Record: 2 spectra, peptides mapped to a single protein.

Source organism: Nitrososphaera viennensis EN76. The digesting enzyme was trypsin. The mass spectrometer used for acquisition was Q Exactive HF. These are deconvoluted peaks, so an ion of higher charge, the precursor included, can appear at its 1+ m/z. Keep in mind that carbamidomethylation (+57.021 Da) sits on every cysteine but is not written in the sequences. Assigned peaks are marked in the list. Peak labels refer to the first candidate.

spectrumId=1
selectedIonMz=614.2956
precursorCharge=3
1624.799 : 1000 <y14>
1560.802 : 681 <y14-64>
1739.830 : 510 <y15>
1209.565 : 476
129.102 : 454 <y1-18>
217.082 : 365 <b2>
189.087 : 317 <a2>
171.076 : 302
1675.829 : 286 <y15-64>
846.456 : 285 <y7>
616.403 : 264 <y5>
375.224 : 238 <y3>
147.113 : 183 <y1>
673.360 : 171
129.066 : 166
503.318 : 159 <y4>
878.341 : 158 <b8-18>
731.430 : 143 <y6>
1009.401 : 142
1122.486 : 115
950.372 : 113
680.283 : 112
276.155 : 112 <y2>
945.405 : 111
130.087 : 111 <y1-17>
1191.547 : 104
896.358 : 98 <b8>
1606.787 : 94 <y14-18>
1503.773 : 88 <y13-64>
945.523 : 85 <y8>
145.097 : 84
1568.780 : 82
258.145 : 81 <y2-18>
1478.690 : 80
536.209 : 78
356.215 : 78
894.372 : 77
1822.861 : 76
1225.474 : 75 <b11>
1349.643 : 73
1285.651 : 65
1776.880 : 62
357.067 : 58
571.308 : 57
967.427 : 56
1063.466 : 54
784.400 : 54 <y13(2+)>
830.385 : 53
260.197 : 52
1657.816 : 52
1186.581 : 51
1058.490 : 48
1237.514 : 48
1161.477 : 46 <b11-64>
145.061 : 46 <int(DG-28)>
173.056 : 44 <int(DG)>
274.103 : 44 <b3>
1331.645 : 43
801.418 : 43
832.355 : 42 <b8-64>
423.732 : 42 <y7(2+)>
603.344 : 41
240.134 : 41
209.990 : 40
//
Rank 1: TDGGFRM[Oxidation]DVDDIKVEK [0.99]

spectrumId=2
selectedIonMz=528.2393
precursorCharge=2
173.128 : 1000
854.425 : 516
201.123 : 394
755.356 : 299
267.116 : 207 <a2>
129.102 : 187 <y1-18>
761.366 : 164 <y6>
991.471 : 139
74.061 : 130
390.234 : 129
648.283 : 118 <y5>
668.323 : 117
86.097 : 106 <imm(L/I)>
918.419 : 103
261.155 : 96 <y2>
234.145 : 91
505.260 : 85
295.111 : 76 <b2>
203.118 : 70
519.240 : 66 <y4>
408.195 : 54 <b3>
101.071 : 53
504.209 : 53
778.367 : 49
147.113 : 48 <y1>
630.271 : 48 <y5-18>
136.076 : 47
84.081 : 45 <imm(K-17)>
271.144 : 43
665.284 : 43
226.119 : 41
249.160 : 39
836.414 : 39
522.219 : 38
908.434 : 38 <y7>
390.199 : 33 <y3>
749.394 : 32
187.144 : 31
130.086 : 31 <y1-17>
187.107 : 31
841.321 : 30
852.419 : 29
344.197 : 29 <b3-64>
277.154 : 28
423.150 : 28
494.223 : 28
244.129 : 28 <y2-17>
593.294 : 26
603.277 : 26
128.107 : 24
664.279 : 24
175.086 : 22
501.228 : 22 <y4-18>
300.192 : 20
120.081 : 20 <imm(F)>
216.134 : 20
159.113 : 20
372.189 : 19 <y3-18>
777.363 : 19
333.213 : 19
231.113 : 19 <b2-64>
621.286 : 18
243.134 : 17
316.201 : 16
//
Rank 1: M[Oxidation]FLEEENK [0.99]

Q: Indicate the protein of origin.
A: Archaeal thermosome (thsA, A0A060HVX6).

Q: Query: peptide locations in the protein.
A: TDGGFRMDVDDIKVEK (193-208), MFLEEENK (271-278).

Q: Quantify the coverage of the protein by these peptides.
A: They cover 4% of the protein, 24 of its 554 residues.